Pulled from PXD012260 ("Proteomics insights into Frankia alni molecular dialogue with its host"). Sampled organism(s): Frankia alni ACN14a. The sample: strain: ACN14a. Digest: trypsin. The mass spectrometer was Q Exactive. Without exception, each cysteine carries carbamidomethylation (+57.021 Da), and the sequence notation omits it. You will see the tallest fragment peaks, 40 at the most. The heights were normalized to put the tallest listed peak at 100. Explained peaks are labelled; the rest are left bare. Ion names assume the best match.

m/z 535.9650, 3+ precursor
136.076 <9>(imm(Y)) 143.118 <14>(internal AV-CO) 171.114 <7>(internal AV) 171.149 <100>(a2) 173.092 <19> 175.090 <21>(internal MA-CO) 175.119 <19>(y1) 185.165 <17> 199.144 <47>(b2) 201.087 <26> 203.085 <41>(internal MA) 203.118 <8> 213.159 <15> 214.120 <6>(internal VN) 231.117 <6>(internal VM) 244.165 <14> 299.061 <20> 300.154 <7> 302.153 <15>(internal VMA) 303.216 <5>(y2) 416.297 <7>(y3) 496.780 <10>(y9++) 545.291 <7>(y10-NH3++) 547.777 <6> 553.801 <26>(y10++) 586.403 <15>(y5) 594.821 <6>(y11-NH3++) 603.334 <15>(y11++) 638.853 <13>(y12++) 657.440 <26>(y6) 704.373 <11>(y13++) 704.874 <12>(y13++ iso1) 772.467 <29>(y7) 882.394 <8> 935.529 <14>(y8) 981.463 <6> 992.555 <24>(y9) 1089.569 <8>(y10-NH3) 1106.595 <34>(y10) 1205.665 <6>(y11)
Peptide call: VVMAVNGYDAGLLKR, 0.99
PTMs: none
Formula: C71H120N20O20S
Calculated monoisotopic mass: 1604.8708 Da
Mass error: +1.4 ppm
Intensity explained: 79%
Bonds covered: 12 of 14
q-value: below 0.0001
Protein match: Leucine-binding protein domain-containing protein (FRAAL3800, Q0RJ69)
Stretches of unproven order: G11-L12